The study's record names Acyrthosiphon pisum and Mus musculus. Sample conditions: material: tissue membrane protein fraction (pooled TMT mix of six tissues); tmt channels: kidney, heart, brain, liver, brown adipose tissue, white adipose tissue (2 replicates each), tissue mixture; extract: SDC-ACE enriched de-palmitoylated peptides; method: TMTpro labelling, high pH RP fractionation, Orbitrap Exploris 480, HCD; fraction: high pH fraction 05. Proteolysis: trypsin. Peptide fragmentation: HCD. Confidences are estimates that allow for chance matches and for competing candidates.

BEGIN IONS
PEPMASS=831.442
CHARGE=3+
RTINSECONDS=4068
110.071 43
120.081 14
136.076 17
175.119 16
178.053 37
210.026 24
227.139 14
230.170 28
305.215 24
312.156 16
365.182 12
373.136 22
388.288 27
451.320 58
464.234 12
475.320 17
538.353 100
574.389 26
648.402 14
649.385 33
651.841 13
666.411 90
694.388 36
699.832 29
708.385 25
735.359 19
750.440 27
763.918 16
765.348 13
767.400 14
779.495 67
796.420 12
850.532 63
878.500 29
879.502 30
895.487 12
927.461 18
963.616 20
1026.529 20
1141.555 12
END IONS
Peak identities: 305.215 (tag ion) | 373.136 (int DEQ) | 451.320 (y1) | 464.234 (b5²⁺) | 538.353 (y2) | 648.402 (y3-H2O) | 649.385 (y3-NH3) | 666.411 (y3) | 699.832 (b9²⁺) | 765.348 (b10²⁺) | 779.495 (y4) | 850.532 (y5) | 927.461 (b5) | 963.616 (y6) | 1026.529 (b6) | 1141.555 (b7)
Candidates: {"M(+15.99)SMK(+304.21)EVDEQMLAIQSK(+304.21)": "50%", "MSM(+15.99)K(+304.21)EVDEQMLAIQSK(+304.21)": "50%"}
The site of the modification is ambiguous.
From protein: Tubulin beta-3 chain (Tubb3, Q9ERD7)